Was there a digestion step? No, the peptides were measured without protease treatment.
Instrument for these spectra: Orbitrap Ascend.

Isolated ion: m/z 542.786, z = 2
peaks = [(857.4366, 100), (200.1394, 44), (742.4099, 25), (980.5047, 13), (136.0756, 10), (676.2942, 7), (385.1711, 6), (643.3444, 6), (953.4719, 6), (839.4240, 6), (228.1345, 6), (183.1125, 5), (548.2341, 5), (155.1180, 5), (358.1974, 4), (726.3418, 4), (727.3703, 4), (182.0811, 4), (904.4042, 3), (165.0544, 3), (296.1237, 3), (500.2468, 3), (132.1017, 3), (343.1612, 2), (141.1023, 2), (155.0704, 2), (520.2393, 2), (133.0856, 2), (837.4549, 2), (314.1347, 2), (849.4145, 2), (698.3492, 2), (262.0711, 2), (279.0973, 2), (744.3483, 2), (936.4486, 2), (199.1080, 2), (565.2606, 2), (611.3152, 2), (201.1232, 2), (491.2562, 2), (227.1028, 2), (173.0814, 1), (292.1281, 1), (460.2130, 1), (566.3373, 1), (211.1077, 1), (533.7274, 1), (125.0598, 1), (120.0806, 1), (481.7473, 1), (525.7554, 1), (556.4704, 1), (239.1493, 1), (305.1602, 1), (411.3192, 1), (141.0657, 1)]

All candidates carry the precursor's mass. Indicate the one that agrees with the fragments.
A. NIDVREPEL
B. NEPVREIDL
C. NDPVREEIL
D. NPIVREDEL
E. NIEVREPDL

A fits best. b and y ion matches: 9 for A, 2 for B, 2 for C, 2 for D and 4 for E.

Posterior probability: 99%
Ion assignments: 132.1017 [y1] | 358.1974 [y3] | 643.3444 [y5] | 742.4099 [y6] | 857.4366 [y7] | 228.1345 [b2] | 343.1612 [b3] | 727.3703 [b6] | 953.4719 [b8] | 839.4240 [y7-18] | 211.1077 [b2-17] | 936.4486 [b8-17] | 200.1394 [a2] | 227.1028 [internal EP] | 500.2468 [internal DVRE]
Another precursor seems to contribute: PTDAYQLNY (2+, m/z 542.75): 182.0811 [y1] | 199.1080 [b2] | 296.1237 [y2] | 314.1347 [b3] | 385.1711 [b4] | 548.2341 [b5] | 676.2942 [b6]